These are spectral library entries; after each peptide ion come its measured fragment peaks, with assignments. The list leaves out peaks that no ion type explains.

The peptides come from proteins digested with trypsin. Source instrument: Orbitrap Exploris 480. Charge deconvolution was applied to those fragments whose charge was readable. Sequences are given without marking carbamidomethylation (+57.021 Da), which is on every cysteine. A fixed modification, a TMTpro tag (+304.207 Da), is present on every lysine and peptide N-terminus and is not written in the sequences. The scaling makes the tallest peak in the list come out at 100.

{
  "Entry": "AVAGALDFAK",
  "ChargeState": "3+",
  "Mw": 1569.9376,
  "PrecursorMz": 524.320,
  "masses": [120.080, 229.118, 305.213, 376.250, 451.319, 522.356, 546.355, 603.378, 669.423, 674.414, 902.525],
  "heights": [100, 9, 13, 11, 80, 42, 22, 30, 14, 79, 25],
  "ann": ["F immonium", "int(LD)", "whole tag", "b1", "y1", "y2", "b3", "b4", "y3", "b5", "b7"]
}
Est. probability: 99%

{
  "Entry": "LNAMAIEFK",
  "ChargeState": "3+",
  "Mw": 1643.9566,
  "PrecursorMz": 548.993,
  "masses": [120.081, 299.697, 305.214, 390.303, 418.297, 451.319, 532.340, 598.387, 603.378, 706.424, 727.429, 734.418, 805.455],
  "heights": [26, 7, 10, 5, 13, 66, 23, 45, 100, 5, 27, 48, 74],
  "ann": ["F immonium", "y2^2", "whole tag", "a1", "b1", "y1", "b2", "y2", "b3", "a4", "y3", "b4", "b5"]
}
Est. probability: 99%

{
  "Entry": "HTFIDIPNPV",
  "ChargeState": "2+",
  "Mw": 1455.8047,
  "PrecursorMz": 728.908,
  "masses": [110.071, 120.080, 184.108, 212.102, 215.138, 249.122, 305.214, 414.277, 426.234, 442.272, 450.747, 525.309, 543.317, 662.392, 690.387, 803.473, 900.486, 918.498, 1031.580],
  "heights": [8, 12, 8, 26, 81, 4, 29, 5, 8, 13, 3, 3, 6, 5, 8, 4, 4, 100, 8],
  "ann": ["H immonium", "F immonium", "int(PN-28)", "int(PN)", "y2", "int(TF)", "whole tag", "a1", "y4", "b1", "b5-18^2", "b2-18", "b2", "a3", "b3", "b4", "b5-18", "b5", "b6"]
}
Est. probability: 99%

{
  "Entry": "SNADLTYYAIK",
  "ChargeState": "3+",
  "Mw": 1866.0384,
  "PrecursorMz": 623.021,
  "masses": [136.075, 299.138, 305.213, 327.133, 392.245, 451.318, 506.288, 564.402, 577.325, 635.439, 692.351, 798.501, 805.435, 888.472, 906.482, 1069.548],
  "heights": [100, 6, 13, 4, 14, 54, 8, 34, 14, 24, 56, 15, 16, 60, 32, 6],
  "ann": ["Y immonium", "int(YY-28)", "whole tag", "int(YY)", "b1", "y1", "b2", "y2", "b3", "y3", "b4", "y4", "b5", "b6-18", "b6", "b7"]
}
Est. probability: 99%